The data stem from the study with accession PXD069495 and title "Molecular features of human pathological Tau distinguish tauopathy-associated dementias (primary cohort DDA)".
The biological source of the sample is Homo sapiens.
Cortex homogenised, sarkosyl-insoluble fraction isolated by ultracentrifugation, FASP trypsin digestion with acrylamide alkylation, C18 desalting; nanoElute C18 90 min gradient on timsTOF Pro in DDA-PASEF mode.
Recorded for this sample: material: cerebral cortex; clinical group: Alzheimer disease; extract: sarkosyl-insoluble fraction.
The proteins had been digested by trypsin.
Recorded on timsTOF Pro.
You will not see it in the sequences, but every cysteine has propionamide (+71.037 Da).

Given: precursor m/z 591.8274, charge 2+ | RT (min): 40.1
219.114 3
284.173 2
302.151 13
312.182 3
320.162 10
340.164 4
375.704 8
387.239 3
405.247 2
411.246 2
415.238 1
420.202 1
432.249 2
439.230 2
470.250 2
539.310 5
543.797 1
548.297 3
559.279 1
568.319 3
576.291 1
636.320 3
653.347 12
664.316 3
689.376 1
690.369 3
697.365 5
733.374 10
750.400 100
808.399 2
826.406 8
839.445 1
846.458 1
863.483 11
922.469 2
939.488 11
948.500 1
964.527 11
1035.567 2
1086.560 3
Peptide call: FATLPNQVHR
P(correct): 99%
Alternatives: none
Chemical formula: C53H83N17O14
Mass error: +8.2 ppm
Explained intensity: 78%
Bonds covered: 8 of 9
Peptide ends: one end was not made by the enzyme
Order not shown by the fragments: H9-R10
Ion assignments: 219.114 [b2], 302.151 [b3-H2O], 312.182 [y2], 320.162 [b3], 340.164 [int. PNQ], 375.704 [y6²⁺], 411.246 [y3], 415.238 [b4-H2O], 432.249 [y7²⁺], 439.230 [int. PNQV], 539.310 [y4], 576.291 [int. PNQVH], 636.320 [y5-NH3], 653.347 [y5], 733.374 [y6-NH3], 750.400 [y6], 846.458 [y7-NH3], 863.483 [y7], 964.527 [y8], 1035.567 [y9]